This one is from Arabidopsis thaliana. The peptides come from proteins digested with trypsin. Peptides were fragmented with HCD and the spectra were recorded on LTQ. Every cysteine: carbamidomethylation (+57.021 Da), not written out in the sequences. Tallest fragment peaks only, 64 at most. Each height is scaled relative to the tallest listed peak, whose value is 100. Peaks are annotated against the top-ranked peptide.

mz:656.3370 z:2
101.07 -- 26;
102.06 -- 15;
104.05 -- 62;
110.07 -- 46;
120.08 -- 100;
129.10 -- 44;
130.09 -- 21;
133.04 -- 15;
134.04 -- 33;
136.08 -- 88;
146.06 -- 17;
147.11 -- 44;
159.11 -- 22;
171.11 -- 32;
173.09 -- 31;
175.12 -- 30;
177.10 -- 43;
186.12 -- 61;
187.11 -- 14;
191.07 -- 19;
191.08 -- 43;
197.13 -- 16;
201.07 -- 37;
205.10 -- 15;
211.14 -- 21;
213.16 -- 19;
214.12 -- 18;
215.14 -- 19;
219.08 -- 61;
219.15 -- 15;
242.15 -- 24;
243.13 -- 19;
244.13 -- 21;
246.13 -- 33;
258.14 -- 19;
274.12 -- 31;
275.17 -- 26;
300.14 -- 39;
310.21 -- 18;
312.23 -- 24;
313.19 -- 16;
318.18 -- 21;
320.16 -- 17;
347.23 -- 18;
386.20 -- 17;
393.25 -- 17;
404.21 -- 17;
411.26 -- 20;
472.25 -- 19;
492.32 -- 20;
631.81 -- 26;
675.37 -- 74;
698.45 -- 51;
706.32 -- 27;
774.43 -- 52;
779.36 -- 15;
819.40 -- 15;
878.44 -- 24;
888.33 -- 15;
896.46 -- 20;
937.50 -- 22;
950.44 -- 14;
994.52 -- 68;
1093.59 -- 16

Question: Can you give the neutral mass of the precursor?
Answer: 1310.659 Da, i.e. (m/z − 1.00728) × 2.

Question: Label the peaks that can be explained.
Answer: 147.11 = y1, 275.17 = y2, 404.21 = y3, 675.37 = y6, 774.43 = y7, 937.50 = y8, 994.52 = y9, 1093.59 = y10, 219.08 = b2, 129.10 = y1-H2O, 130.09 = y1-NH3, 258.14 = y2-NH3, 386.20 = y3-H2O, 201.07 = b2-H2O, 300.14 = b3-H2O, 191.08 = a2, 244.13 = internal SVG, 320.16 = internal VGY, 101.07 = imm. Q, 102.06 = imm. E, 104.05 = imm. M, 136.08 = imm. Y

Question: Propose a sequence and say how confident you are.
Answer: {"MSVGYVGTLEQK": 0.99}

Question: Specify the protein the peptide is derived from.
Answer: Methionine gamma-lyase (MGL, Q9SGU9), residues 419 to 430 (other genes whose proteins hold it: 2).

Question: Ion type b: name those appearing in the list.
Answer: b2.

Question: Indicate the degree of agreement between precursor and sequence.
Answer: The theoretical m/z is 656.3343, which gives an error of +4.1 ppm.

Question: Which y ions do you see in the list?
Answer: y1, y2, y3, y6, y7, y8, y9 and y10.